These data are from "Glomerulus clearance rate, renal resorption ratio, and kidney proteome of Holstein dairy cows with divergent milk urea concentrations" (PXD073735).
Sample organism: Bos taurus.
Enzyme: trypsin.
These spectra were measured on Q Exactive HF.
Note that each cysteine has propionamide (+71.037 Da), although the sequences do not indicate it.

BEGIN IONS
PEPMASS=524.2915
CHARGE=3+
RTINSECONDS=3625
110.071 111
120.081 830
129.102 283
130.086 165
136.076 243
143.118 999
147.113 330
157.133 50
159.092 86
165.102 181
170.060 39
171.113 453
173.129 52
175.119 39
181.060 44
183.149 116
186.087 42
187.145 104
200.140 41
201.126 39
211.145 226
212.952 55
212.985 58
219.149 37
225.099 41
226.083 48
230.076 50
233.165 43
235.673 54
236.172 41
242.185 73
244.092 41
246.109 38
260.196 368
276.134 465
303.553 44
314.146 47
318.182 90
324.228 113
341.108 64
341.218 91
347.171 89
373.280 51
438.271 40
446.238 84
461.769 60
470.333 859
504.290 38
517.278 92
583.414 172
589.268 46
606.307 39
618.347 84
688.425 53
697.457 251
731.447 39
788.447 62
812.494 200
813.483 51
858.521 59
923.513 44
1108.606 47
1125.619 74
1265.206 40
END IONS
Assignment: AVFQANQDNLPILK
Chance of being right: 0.99
Calculated monoisotopic mass: 1569.8515 Da; Share of listed intensity explained: 79%; Bonds covered: 11 of 13; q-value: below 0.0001; Protein match: Sodium/potassium-transporting ATPase subunit alpha-1 (ATP1A1, Q08DA1); Observed mass: 1569.853 Da; Stretches of unproven order: A1-V2, N6-Q7
Fragment ions:
120.081: imm. F
129.102: y1-H2O
130.086: y1-NH3
143.118: a2
147.113: y1
171.113: b2
183.149: internal LP-CO
186.087: internal AN
187.145: y3^2
211.145: internal LP
230.076: internal DN
235.673: y4^2
242.185: y2-H2O
244.092: internal QD
260.196: y2
276.134: internal FQ
314.146: internal QAN
318.182: b3
324.228: internal LPI
347.171: internal FQA
373.280: y3
438.271: internal NLPI
446.238: b4
461.769: y8-H2O^2
470.333: y4
517.278: b5
583.414: y5
618.347: y11-H2O^2
697.457: y6
812.494: y7
923.513: y8-NH3
1108.606: y10-NH3
1125.619: y10